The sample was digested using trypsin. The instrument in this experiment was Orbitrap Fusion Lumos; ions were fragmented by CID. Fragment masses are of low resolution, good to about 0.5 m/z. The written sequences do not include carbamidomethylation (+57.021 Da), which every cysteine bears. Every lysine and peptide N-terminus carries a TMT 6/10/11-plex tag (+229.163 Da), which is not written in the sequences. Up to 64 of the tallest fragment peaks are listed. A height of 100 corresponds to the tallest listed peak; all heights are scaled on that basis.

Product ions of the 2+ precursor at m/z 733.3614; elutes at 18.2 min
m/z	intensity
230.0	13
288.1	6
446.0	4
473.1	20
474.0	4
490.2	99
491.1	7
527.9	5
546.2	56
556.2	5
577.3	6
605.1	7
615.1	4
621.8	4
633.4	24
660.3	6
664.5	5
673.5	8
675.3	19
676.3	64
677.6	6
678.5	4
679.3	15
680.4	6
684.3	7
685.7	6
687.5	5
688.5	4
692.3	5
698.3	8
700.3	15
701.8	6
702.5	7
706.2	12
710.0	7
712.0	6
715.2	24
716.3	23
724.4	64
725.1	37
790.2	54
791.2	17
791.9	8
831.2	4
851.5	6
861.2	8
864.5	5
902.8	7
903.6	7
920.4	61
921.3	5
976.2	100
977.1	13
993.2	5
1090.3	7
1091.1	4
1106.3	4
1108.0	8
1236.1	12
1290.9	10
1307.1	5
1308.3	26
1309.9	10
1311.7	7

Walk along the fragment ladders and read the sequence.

The precursor sits at m/z 733.3614 with charge 2+, so the neutral mass is 1464.708 Da.

Series: y; read from: C-terminus; start: water plus a proton (19.018):
y2 490.2: +471.2 = a gap (could be K(+229.16) + N, in either order)
y3 605.1: +114.9 = D
y4 676.3: +71.2 = A
y6 920.4: +244.1 = a gap (could be D + E, or F + P, or L/I + M, or M(+15.99) + P, in either order)
The gap from the last y ion to the whole peptide (MH+) is 545.3, which corresponds to a gap (could be C(+57.02) + R, after taking off the terminal +229.16, in either order)

b series, reading in from the N-terminus, initial value a proton (1.007):
b(n) 546.2: +545.2 = a gap (could be C(+57.02) + R, after taking off the terminal +229.16, in either order)
b(n) 675.3: +129.1 = E
b(n) 790.2: +114.9 = D
b(n) 861.2: +71.0 = A
b(n) 976.2: +115.0 = D
b(n) 1090.3: +114.1 = N
Going from the last b ion to the whole peptide (MH+ minus water): 357.4 = K(+229.16)

These singly charged ions give only part of the sequence: [gap 545.2]EDADNK.

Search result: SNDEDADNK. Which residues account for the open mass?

The gap of 545.2 is [TMT6plex]-SND, calculated 545.265.
Calculated mass 1464.710 Da; observed 1464.708 Da.

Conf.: 99%
Assigned peaks: b7+ at 976.2, y2+ at 490.2, y4+ at 676.3, parent-H2O++ at 724.4, y6+ at 920.4, b3+ at 546.2, b5+ at 790.2, parent-NH3++ at 725.1, b4+ at 675.3, b5+ 13C at 791.2, b7+ 13C at 977.1, b6+ at 861.2, b8+ at 1090.3, y2+ 13C at 491.1, y3+ at 605.1, y6+ 13C at 921.3